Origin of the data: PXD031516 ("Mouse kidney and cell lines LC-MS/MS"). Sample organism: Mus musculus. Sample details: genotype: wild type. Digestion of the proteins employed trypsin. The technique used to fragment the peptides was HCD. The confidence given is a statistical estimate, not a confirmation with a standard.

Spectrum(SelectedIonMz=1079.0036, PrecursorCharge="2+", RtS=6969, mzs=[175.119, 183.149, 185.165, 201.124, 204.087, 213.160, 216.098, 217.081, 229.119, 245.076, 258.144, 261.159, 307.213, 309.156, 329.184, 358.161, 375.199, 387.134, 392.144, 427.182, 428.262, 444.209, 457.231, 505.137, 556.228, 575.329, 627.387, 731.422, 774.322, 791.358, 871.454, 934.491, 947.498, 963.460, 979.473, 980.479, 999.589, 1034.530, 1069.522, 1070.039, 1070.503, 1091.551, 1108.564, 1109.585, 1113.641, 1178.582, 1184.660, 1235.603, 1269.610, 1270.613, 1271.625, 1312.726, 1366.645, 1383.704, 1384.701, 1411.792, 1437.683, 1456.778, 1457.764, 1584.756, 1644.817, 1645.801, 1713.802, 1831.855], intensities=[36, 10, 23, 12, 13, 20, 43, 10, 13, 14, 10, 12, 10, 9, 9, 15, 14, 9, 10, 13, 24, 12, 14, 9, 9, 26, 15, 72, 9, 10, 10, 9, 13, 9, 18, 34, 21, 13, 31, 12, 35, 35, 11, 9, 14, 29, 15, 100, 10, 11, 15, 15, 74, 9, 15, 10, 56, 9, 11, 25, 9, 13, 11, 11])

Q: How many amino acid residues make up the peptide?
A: The peptide has 21 residues.

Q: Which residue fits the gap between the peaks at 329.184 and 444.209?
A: Between the peaks lies a gap of 115.025, matching aspartate (D), for which the residue mass is 115.027.

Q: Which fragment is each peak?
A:
175.12 → y1 +R
428.26 → y4 +GPV
575.33 → y5 +F
731.42 → y7 +GV
947.50 → y9 +TD
1034.53 → y10 +S
1091.55 → y11 +G
1178.58 → y12 +S
1235.60 → y13 +G
1366.65 → y14 +M
1437.68 → y15 +A
1584.76 → y16 +F
1713.80 → y17 +E
216.10 → b2 +TN
329.18 → b3 +L
444.21 → b4 +D
791.36 → b7 +EFA
427.18 → b4-NH3
556.23 → b5-NH3
201.12 → internal-LD-CO
217.08 → internal-TD
229.12 → internal-LD
245.08 → internal-DE
358.16 → internal-LDE
392.14 → internal-DEF

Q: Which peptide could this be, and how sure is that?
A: TNLDEFAMGSGSTDGVFGPVR
Confidence in the match: 0.99

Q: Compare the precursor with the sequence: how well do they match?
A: The theoretical value, m/z 1078.9995, yields a relative error of +3.8 ppm.

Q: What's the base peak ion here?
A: At m/z 1235.603: y13, corresponding to the last 13 residues (GSGSTDGVFGPVR), charge 1+.

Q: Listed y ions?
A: y1, y4, y5, y7, y9, y10, y11, y12, y13, y14, y15, y16 and y17.

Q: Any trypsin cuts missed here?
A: It has none.